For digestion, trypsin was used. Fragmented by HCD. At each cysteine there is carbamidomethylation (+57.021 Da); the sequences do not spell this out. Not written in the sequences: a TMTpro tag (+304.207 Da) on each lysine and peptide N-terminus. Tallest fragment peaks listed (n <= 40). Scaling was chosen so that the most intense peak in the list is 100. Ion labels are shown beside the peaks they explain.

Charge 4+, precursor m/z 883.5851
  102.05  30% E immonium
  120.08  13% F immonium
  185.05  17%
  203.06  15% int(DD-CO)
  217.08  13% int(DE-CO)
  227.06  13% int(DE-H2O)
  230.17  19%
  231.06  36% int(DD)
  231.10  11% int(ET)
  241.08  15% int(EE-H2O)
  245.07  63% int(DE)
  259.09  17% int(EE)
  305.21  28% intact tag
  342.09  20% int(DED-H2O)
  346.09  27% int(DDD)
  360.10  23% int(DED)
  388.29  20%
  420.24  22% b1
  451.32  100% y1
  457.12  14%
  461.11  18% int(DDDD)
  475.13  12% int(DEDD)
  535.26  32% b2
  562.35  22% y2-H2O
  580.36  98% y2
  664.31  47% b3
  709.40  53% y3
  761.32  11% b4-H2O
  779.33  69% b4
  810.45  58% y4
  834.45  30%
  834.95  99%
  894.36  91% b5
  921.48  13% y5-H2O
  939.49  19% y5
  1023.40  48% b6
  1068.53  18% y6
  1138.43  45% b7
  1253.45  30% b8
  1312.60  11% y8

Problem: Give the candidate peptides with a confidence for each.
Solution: DDEDDEDDEDDDDDDFDEEETEEK
Conf.: confident